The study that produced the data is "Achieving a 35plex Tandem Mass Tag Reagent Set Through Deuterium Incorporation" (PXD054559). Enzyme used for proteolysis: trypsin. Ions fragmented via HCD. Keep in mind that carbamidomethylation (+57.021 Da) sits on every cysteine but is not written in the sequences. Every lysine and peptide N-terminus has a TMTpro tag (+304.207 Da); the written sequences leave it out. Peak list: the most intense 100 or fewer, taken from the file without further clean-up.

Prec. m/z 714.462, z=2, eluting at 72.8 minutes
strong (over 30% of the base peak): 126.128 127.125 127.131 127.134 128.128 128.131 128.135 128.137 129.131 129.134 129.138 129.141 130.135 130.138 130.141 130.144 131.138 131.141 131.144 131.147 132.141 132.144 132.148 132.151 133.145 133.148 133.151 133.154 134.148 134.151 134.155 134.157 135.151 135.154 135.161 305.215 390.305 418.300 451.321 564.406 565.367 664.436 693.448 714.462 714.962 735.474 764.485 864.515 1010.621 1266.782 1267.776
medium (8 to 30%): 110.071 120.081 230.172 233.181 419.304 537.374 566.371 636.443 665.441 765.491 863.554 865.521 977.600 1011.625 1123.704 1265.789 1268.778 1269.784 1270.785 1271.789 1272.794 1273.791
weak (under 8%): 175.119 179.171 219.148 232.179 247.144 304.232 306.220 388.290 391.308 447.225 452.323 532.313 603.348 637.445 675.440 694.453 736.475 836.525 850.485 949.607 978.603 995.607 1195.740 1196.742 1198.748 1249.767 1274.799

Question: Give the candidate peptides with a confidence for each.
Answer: IFVAELK (near certain)

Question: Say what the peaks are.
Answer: 120.081 imm. F, 126.128 reporter, 127.125 reporter, 127.131 reporter, 127.134 reporter, 128.128 reporter, 128.131 reporter, 128.135 reporter, 128.137 reporter, 129.131 reporter, 129.134 reporter, 129.138 reporter, 129.141 reporter, 130.135 reporter, 130.138 reporter, 130.141 reporter, 130.144 reporter, 131.138 reporter, 131.141 reporter, 131.144 reporter, 131.147 reporter, 132.141 reporter, 132.144 reporter, 132.148 reporter, 132.151 reporter, 133.145 reporter, 133.148 reporter, 133.151 reporter, 133.154 reporter, 134.148 reporter, 134.151 reporter, 134.155 reporter, 134.157 reporter, 135.151 reporter, 135.154 reporter, 135.161 reporter, 219.148 internal FV-CO, 247.144 internal FV, 305.215 intact tag, 306.220 intact tag iso1, 390.305 a1, 391.308 a1 iso1, 418.300 b1, 419.304 b1 iso1, 447.225 internal FVAE, 451.321 y1, 452.323 y1 iso1, 537.374 a2, 564.406 y2, 565.367 b2, 566.371 b2 iso1, 636.443 a3, 637.445 a3 iso1, 664.436 b3, 665.441 b3 iso1, 675.440 y3-H2O, 693.448 y3, 694.453 y3 iso1, 714.462 precursor++, 714.962 precursor++ iso1, 735.474 b4, 736.475 b4 iso1, 764.485 y4, 765.491 y4 iso1, 836.525 a5, 863.554 y5, 864.515 b5, 865.521 b5 iso1, 949.607 a6, 977.600 b6, 978.603 b6 iso1, 1010.621 y6, 1011.625 y6 iso1